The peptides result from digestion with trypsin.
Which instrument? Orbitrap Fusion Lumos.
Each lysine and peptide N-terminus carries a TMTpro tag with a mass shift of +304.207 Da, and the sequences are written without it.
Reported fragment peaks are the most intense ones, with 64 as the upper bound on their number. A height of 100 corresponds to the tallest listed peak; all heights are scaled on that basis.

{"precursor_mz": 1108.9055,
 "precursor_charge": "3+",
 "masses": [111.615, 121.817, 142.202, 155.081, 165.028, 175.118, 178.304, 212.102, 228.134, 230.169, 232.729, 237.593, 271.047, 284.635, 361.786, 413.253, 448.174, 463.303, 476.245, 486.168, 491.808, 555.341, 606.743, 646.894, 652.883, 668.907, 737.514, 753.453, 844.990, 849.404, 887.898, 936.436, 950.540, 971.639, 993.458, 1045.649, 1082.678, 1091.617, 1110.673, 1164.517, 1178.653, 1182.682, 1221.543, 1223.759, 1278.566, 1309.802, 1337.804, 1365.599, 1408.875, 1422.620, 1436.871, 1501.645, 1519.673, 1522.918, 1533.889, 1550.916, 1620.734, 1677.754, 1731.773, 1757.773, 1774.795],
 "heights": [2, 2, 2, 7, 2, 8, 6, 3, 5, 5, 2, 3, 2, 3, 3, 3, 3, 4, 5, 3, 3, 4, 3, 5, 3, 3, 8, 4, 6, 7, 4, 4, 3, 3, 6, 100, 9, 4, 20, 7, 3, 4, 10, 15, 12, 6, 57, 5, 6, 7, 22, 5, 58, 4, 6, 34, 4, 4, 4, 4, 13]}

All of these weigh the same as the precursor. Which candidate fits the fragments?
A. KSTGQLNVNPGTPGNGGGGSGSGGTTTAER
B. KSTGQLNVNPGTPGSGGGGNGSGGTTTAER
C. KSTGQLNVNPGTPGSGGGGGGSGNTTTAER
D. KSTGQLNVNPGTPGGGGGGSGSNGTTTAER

C - KSTGQLNVNPGTPGSGGGGGGSGNTTTAER.

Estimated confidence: secure, 99%
Marked peaks: y1 +R = 175.118; y4 +TAE = 476.245; y8 = 849.404; y9 +S = 936.436; y10 +G = 993.458; y13 +GGG = 1164.517; y14 +G = 1221.543; y15 +G = 1278.566; y16 +S = 1365.599; y17 +G = 1422.620; y18 +P = 1519.673; y19 +T = 1620.734; y20 +G = 1677.754; y21 +P = 1774.795; y21++ = 887.898; b1 +K = 737.514; b3++ +ST = 463.303; b4++ +G = 491.808; b5 +Q = 1110.673; b6 +L = 1223.759; b7 +N = 1337.804; b8 +V = 1436.871; b9 +N = 1550.916; y18-H2O = 1501.645; y21-NH3 = 1757.773; b9-NH3 = 1533.889; a5 = 1082.678; a7 = 1309.802; a8 = 1408.875; a9 = 1522.918; internal PG = 155.081; internal NP = 212.102; internal LN = 228.134